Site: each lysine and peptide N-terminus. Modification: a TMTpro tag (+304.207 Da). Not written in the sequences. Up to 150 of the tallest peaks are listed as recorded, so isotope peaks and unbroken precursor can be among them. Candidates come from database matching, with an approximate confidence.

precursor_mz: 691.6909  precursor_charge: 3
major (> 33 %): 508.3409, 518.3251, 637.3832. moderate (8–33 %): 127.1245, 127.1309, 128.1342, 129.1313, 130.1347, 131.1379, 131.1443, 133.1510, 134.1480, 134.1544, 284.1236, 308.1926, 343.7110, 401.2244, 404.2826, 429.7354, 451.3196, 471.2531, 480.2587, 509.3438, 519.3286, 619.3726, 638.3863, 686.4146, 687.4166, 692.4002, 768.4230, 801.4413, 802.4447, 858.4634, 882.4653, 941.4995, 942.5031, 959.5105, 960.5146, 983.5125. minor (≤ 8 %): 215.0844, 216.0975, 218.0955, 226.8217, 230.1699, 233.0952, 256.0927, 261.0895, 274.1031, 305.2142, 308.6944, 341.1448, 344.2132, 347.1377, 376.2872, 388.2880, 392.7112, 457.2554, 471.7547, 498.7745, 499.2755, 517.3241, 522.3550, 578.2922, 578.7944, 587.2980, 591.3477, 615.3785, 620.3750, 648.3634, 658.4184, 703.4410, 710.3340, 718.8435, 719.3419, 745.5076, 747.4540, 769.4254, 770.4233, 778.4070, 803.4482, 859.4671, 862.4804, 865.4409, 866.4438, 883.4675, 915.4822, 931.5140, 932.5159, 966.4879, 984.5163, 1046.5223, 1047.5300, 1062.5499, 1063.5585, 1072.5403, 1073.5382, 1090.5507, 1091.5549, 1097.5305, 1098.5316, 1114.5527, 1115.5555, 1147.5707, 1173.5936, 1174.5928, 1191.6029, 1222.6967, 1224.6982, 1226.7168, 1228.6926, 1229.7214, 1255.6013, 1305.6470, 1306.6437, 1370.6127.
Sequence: VNPADGTMTNMEGK, secure, 99%
Mods: only the fixed ones
Elemental formula: C74[13C]14H147N19[15N]4O29S2
Theoretical neutral mass: 2072.0528 Da
Precursor error: -0.9 ppm
Cleavages seen: 13 of 13
Source protein: 5'-nucleotidase (Bd3551, Q6MHJ1)
Annotated peaks: 127.1245 is reporter ion, 127.1309 is reporter ion, 128.1342 is reporter ion, 129.1313 is reporter ion, 130.1347 is reporter ion, 131.1379 is reporter ion, 131.1443 is reporter ion, 133.1510 is reporter ion, 134.1480 is reporter ion, 134.1544 is reporter ion, 215.0844 is internal-TM-18, 216.0975 is internal-TN, 233.0952 is internal-TM, 256.0927 is internal-DGT-18, 261.0895 is internal-ME, 274.1031 is internal-DGT, 284.1236 is internal-PAD, 305.2142 is tag ion, 341.1448 is internal-PADG, 347.1377 is internal-MTN, 376.2872 is a1, 404.2826 is b1, 451.3196 is y1, 508.3409 is y2, 509.3438 is y2 isotope, 518.3251 is b2, 519.3286 is b2 isotope, 615.3785 is b3, 619.3726 is y3-18, 620.3750 is y3-18 isotope, 637.3832 is y3, 638.3863 is y3 isotope, 658.4184 is a4, 686.4146 is b4, 687.4166 is b4 isotope, 768.4230 is y4, 769.4254 is y4 isotope, 770.4233 is y4 2nd isotope, 801.4413 is b5, 802.4447 is b5 isotope, 803.4482 is b5 2nd isotope, 858.4634 is b6, 859.4671 is b6 isotope, 865.4409 is y5-17, 866.4438 is y5-17 isotope, 882.4653 is y5, 883.4675 is y5 isotope, 931.5140 is a7, 932.5159 is a7 isotope, 941.4995 is b7-18, 942.5031 is b7-18 isotope, 959.5105 is b7, 960.5146 is b7 isotope, 966.4879 is y6-17, 983.5125 is y6, 984.5163 is y6 isotope, 1062.5499 is a8, 1063.5585 is a8 isotope, 1072.5403 is b8-18, 1073.5382 is b8-18 isotope, 1090.5507 is b8, 1091.5549 is b8 isotope, 1097.5305 is y7-17, 1098.5316 is y7-17 isotope, 1114.5527 is y7, 1115.5555 is y7 isotope, 1173.5936 is b9-18, 1174.5928 is b9-18 isotope, 1191.6029 is b9, 1255.6013 is y9-17, 1305.6470 is b10, 1306.6437 is b10 isotope, 1370.6127 is y10-17

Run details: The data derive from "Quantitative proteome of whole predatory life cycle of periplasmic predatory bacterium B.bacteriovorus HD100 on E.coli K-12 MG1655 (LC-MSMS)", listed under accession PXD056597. Species sampled: Bdellovibrio bacteriovorus HD100. Sample details: strain: HD100 and K-12 MG1655; material: cell pellet; genotype: wild type; medium: Ca/HEPES buffer. Digestion: trypsin. Run on Orbitrap Fusion Lumos.